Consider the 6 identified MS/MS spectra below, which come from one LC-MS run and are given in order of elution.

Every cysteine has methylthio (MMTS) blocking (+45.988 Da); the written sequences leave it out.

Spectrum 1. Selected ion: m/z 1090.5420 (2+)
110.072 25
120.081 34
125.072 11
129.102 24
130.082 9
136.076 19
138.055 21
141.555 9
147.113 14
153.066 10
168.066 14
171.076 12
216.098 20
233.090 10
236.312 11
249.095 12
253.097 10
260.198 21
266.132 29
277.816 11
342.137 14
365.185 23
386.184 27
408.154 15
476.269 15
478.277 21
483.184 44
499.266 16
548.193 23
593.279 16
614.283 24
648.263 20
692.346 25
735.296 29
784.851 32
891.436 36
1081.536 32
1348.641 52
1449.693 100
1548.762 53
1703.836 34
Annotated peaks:
1449.69  y13
1548.76  y14
1348.64  y12
891.44  y8
1703.84  b17
1081.54  precursor-NH3++
692.35  y6
129.10  y1-H2O
614.28  b7-NH3
260.20  y2
216.10  TN internal
476.27  y4
342.14  b4-H2O
147.11  y1
Call: QGSSTGLVTTNEIQASESELK isolated at M+1 0.90
Matched intensity: 48%
Cleavages seen: 8 of 20

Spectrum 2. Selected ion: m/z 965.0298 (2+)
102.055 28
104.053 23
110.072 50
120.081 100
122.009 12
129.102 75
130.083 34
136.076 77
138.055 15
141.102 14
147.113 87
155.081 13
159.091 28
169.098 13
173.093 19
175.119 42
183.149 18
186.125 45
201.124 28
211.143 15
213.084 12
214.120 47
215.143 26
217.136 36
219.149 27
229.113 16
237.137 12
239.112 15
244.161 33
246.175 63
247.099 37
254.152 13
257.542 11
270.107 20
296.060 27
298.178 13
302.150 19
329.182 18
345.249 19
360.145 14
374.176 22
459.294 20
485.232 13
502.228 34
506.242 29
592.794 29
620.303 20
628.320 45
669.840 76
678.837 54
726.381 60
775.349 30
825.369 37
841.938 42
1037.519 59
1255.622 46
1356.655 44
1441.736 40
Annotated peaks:
120.08  F immonium
147.11  y1
669.84  b12-H2O++
129.10  y1-H2O
246.18  y2
726.38  b13-H2O++
1037.52  b9
678.84  b12++
1255.62  b11
628.32  b11++
1356.66  b12
841.94  b15++
825.37  b7
502.23  b4
130.08  y1-NH3
592.79  b10++
102.06  E immonium
459.29  y4
345.25  y3
329.18  TIN internal
Call: VCPRPPEVLFATINVVK isolated at M+1 0.99
Matched intensity: 51%
Cleavages seen: 10 of 16

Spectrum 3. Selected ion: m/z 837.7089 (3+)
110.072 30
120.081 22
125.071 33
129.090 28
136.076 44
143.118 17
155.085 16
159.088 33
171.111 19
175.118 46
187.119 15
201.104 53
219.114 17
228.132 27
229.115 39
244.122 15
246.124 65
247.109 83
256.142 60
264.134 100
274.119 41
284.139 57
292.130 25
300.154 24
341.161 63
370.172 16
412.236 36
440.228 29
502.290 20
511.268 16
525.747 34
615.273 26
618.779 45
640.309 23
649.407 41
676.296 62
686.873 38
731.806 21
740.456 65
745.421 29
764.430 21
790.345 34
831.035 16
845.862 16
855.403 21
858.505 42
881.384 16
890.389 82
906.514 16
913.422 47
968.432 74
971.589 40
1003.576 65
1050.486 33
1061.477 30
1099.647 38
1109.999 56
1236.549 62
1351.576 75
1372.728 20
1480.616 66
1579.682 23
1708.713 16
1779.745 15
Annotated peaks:
264.13  a2
890.39  y15++
1351.58  y11
968.43  y17++
1480.62  y12
341.16  PWG internal
676.30  y11++
1236.55  y10
256.14  PW-CO internal
284.14  PW internal
1110.00  y19++
913.42  y7
175.12  y1
618.78  y10++
136.08  Y immonium
649.41  y5
274.12  b2-H2O
525.75  y8++
790.35  y13++
1050.49  y8
1061.48  y18++
110.07  H immonium
440.23  PWGV internal
292.13  b2
300.15  VAE internal
640.31  PWGVAE internal
1579.68  y13
120.08  F immonium
731.81  y12-H2O++
764.43  y6
171.11  VA internal
143.12  VA-CO internal
881.38  y15-H2O++
845.86  y14-H2O++
511.27  PWGVA internal
1708.71  y14
1779.75  y15
Call: QYPWGVAEVEN(deam)GEHCDFTILR isolated at M+1 0.90
Matched intensity: 62%
Cleavages seen: 14 of 20

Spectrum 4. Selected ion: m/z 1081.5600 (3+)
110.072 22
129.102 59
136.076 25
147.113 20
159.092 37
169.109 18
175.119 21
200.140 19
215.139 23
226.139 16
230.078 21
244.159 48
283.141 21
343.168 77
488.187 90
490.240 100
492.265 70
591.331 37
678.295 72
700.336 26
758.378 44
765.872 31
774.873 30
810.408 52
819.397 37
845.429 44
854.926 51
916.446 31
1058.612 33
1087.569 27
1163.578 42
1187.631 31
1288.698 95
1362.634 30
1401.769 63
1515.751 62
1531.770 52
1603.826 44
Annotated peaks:
1288.70  y11
1401.77  y12
129.10  y1-H2O
810.41  b19-H2O++
854.93  b20++
1163.58  b13
819.40  b19++
1058.61  y9
1187.63  y10
774.87  b18-H2O++
147.11  y1
200.14  b2
Call: KAPGFGGFGSSAVSGGTTAAMITETIIETEKPK isolated at M+2 0.90
Matched intensity: 33%
Cleavages seen: 9 of 32

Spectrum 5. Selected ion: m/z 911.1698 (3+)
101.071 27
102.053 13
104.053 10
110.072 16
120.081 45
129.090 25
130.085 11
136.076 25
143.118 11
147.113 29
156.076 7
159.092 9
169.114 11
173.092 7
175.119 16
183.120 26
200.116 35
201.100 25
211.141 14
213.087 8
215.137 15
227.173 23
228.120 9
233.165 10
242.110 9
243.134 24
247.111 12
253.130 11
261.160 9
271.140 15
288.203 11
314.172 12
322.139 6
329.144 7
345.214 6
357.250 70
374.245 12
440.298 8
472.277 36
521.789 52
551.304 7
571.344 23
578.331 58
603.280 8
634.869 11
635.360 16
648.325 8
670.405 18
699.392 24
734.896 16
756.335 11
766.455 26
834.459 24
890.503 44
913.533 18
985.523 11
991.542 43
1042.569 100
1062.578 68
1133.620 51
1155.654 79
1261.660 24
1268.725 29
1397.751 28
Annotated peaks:
1042.57  b10
1155.65  b11
357.25  y3
1062.58  y10
578.33  b11++
521.79  b10++
1133.62  y11
120.08  F immonium
890.50  y8
991.54  y9
472.28  y4
147.11  y1
1268.73  b12
1397.75  b13
101.07  Q immonium
766.46  b8
136.08  Y immonium
243.13  EL internal
1261.66  y12
834.46  b16++
699.39  b13++
571.34  y5
913.53  b9
670.41  y6
215.14  EL-CO internal
271.14  AQA internal
314.17  LEA internal
143.12  a2
634.87  b12++
130.09  y1-NH3
440.30  b4
603.28  PGTAFE internal
213.09  DP internal
329.14  EAQ internal
173.09  TA internal
322.14  TGY internal
Call: GIIRPGTAFELLEAQAATGYVVDPIK isolated at M+2 0.99
Matched intensity: 73%
Cleavages seen: 17 of 25

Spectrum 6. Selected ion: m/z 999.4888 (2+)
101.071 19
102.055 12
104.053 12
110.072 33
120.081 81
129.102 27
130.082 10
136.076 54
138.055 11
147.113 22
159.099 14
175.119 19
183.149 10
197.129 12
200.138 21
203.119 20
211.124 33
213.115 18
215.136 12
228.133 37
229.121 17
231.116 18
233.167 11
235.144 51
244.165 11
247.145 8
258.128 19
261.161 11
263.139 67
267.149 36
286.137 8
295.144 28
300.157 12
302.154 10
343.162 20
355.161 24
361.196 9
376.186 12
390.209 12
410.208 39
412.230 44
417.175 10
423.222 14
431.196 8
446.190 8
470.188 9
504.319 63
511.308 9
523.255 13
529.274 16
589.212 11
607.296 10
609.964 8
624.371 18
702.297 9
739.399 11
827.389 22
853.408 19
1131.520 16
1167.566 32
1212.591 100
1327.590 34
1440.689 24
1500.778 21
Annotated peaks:
1212.59  y10
120.08  F immonium
263.14  b2
136.08  Y immonium
235.14  a2
412.23  y3
410.21  b3
228.13  NI internal
267.15  FF-CO internal
1327.59  y11
110.07  H immonium
295.14  FF internal
129.10  y1-H2O
1440.69  y12
147.11  y1
200.14  NI-CO internal
343.16  NID internal
853.41  b14-NH3++
101.07  Q immonium
624.37  y5
523.26  FFLD internal
376.19  FLD internal
261.16  FL internal
739.40  y6
589.21  PCNID internal
233.17  FL-CO internal
511.31  y4
702.30  PCNIDL internal
247.15  VF internal
Call: YVFFLDPCNIDLVHQK isolated at M+1 0.99
Matched intensity: 61%
Cleavages seen: 10 of 15

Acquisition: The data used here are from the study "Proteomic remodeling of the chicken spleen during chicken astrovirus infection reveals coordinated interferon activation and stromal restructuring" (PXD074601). The origin of the sample is Gallus gallus. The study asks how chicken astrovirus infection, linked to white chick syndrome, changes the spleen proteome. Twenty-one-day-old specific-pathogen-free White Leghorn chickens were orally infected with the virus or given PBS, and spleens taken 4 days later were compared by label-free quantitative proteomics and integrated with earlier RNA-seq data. Sample details: strain: specific-pathogen-free White Leghorn; material: spleen; time: 4 days post-infection. The digesting enzyme was trypsin. Tandem mass spectra were obtained on Q Exactive.